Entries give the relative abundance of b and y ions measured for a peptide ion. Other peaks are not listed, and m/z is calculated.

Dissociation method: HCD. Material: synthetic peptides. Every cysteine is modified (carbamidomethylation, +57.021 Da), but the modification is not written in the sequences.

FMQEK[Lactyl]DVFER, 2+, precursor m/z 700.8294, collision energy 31
175.119 100 y1
279.116 25 b2
304.162 29 y2
407.175 17 b3
433.224 12 y6++
451.230 45 y3
536.217 8 b4
550.298 50 y4
561.775 11 y8++
627.295 2 y9++
665.325 67 y5
736.333 1 b5
865.441 42 y6
994.484 73 y7
1122.543 73 y8
1253.583 8 y9

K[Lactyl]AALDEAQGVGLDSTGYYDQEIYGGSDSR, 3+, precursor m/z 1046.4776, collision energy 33
175.119 10 y1
262.151 72 y2
272.160 14 b2
343.198 32 b3
377.178 5 y3
386.198 5 b7++
450.227 2 b8++
456.282 8 b4
464.210 6 y4
478.738 7 b9++
521.231 16 y5
528.272 5 b10++
556.254 2 y10++
571.309 12 b5
578.253 75 y6
700.351 11 b6
741.316 100 y7
771.388 10 b7
854.400 42 y8
899.447 12 b8
956.452 17 b18++
956.468 17 b9
983.443 26 y9
1055.537 11 b10
1111.501 23 y10
1225.642 3 b12
1226.528 39 y11
1340.669 3 b13
1389.592 34 y12
1552.655 8 y13
1609.677 18 y14
1710.724 3 y15
1797.756 3 y16

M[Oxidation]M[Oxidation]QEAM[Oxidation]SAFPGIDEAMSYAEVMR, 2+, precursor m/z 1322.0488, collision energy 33
175.119 12 y1
295.078 13 b2
306.159 6 y2
405.228 6 y3
423.137 13 b3
534.270 8 y4
552.179 14 b4
605.308 11 y5
623.216 7 b5
768.371 8 y6
855.403 12 y7
1186.523 16 y10
1301.550 11 y11
1568.708 100 y14
1715.777 21 y15
1786.814 10 y16
1873.846 10 y17

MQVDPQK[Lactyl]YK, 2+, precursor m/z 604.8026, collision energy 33
147.113 6 y1
260.106 53 b2
310.176 6 y2
359.175 5 b3
368.205 8 y5++
425.719 1 y6++
474.202 3 b4
510.292 16 y3
638.351 4 y4
699.313 1 b6
735.404 100 y5
850.430 26 y6
899.429 1 b7
949.499 38 y7
1077.557 4 y8

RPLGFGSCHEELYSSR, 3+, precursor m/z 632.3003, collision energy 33
175.119 35 y1
254.161 4 b2
286.171 5 b5++
349.183 19 y3
367.245 5 b3
424.267 5 b4
506.743 40 b9++
510.741 29 y8++
512.246 36 y4
571.264 57 b10++
590.756 6 y9++
625.330 52 y5
628.357 10 b6
635.785 58 b11++
692.327 14 b12++
715.389 20 b7
754.373 98 y6
764.828 4 y13++
869.896 13 y15++
875.419 76 b8
883.416 100 y7
1012.478 8 b9
1020.474 24 y8

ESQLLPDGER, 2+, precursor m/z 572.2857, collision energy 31
175.119 11 y1
217.082 2 b2
287.135 4 y5++
304.162 1 y2
343.677 2 y6++
345.140 10 b3
361.183 23 y3
458.225 9 b4
476.210 4 y4
571.309 2 b5
573.263 100 y5
686.347 26 y6
799.431 18 y7
927.489 2 y8
1014.521 1 y9

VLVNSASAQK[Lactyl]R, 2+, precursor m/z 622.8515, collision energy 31
175.119 80 y1
213.160 100 b2
312.228 14 b3
366.704 5 y6++
375.235 13 y2
410.220 4 y7++
426.271 1 b4
503.294 12 y3
513.303 3 b5
573.317 26 y10++
574.331 16 y4
661.363 32 y5
732.400 45 y6
819.432 44 y7
933.475 86 y8
1032.543 47 y9
1145.627 6 y10

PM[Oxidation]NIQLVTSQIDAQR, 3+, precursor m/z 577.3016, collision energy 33
175.119 38 y1
245.095 12 b2
245.124 5 y4++
303.178 9 y2
359.138 22 b3
374.215 51 y3
472.222 44 b4
489.242 85 y4
600.281 73 b5
602.326 64 y5
713.365 74 b6
730.384 35 y6
812.433 8 b7
817.416 50 y7
918.464 100 y8
1017.532 11 y9

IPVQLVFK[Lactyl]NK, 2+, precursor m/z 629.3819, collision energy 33
147.113 20 y1
211.144 56 b2
261.156 35 y2
310.213 12 b3
438.271 58 b4
461.272 35 y3
474.779 4 y7++
524.313 5 y8++
551.355 7 b5
572.840 65 y9++
608.340 88 y4
650.424 6 b6
707.409 69 y5
820.493 88 y6
948.551 100 y7
1047.620 69 y8
1144.672 29 y9

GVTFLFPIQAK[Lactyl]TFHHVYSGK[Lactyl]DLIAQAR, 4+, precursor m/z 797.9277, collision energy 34
157.097 56 b2
175.119 28 y1
246.156 9 y2
258.145 52 b3
374.215 17 y3
405.213 12 b4
445.252 95 y4
518.297 10 b5
558.336 66 y5
647.344 18 y11++
665.366 3 b6
671.420 59 y6
765.407 13 y13++
772.069 4 y19+++
786.447 45 y7
809.764 4 y20+++
833.937 13 y14++
842.115 44 y21+++
891.138 27 y22+++
907.471 11 y15++
957.995 19 y16++
986.563 10 y8
1043.584 33 y9
1058.053 43 y17++
1093.571 58 y18++
1130.616 52 y10
1157.601 54 y19++
1214.143 30 y20++
1262.669 100 y21++
1293.680 85 y11
1336.203 14 y22++
1392.745 41 y23++
1392.748 41 y12
1529.807 29 y13
1666.866 11 y14
1813.934 6 y15